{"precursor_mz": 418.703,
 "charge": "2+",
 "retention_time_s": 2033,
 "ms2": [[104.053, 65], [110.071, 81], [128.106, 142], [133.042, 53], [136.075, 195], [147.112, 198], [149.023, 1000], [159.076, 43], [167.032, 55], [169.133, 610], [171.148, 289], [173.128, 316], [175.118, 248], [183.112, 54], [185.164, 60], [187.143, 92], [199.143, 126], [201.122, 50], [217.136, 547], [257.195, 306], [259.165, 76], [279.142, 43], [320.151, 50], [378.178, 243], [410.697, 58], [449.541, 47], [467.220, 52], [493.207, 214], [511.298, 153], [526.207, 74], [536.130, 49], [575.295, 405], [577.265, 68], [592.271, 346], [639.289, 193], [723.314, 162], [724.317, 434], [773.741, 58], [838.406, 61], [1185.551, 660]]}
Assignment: IMVDC(+57.02)AK
Confidence in the match: 99%
Calculated monoisotopic mass: 835.3932 Da
Cleavages seen: 5 of 6
Source protein: Dynein-1, subspecies f (Dhc98D, Q9VAV5)
Neutral mass: 835.391 Da
Annotation: y1 147.112, y3 378.178, y4 493.207, y5 592.271, y6 723.314, y2-17 201.122, a2 217.136, imm. M 104.053, imm. C(cam) 133.042

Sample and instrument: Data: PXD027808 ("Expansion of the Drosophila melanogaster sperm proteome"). This sample is of Drosophila melanogaster origin. Sample details: strain: w1118; material: sperm from seminal vesicles; time: 7 days old; medium: cornmeal medium. Enzymatic digestion was performed using trypsin. Spectrometer: Q Exactive.